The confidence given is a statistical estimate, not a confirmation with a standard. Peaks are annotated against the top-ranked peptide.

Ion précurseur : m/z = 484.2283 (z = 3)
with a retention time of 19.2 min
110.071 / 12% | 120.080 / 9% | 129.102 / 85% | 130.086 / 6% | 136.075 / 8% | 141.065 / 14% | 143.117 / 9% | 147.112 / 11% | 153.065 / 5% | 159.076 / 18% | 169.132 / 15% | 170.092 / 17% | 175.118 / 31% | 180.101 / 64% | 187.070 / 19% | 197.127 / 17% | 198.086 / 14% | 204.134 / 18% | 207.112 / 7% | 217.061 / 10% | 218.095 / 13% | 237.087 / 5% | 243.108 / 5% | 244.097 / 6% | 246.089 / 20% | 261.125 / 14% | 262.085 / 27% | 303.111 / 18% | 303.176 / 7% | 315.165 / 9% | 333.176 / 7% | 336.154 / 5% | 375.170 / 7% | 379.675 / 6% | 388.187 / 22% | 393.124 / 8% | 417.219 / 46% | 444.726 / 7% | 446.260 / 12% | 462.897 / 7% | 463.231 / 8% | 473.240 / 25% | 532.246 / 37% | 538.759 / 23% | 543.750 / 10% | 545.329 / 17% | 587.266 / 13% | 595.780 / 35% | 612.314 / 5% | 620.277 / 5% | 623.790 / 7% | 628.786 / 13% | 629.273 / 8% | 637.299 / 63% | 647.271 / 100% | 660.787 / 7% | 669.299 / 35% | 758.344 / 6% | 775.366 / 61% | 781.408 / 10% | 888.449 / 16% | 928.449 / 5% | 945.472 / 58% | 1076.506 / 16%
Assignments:
y1 175.118
b2-CH4SO 197.127
internal NM-CO 218.095
internal NQ 243.108
internal NM 246.089
b2 261.125
internal M(ox)N 262.085
internal NMG 303.111
y2 303.176
b3 375.170
y6-NH3 2+ 379.675
y6 2+ 388.187
internal M(ox)NM 393.124
y3 417.219
y7 2+ 444.726
prec-CH4SO 3+ 462.897
prec-CH4SO 3+ 13C 463.231
y8 2+ 473.240
y4 532.246
y9 2+ 538.759
y10-NH3 2+ 587.266
y10 2+ 595.780
b6-CH4SO 612.314
y11-CH4SO 2+ 637.299
y5 647.271
y11-NH3 2+ 660.787
y11 2+ 669.299
y6-NH3 758.344
y6 775.366
y7 888.449
y8-NH3 928.449
y8 945.472
y9 1076.506
Proposed peptide: IM(ox)NMGLKDDNQR (prob. 0.99)
Modifications: oxidation on M2
Chemical formula: C57H99N19O21S2
Explained intensity: 63%
Backbone bonds with an ion: 11 of 11
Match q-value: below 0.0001
Neutral mass: 1449.663 Da

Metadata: The protease used was trypsin. Spectra were recorded on Orbitrap Exploris 480 using HCD fragmentation.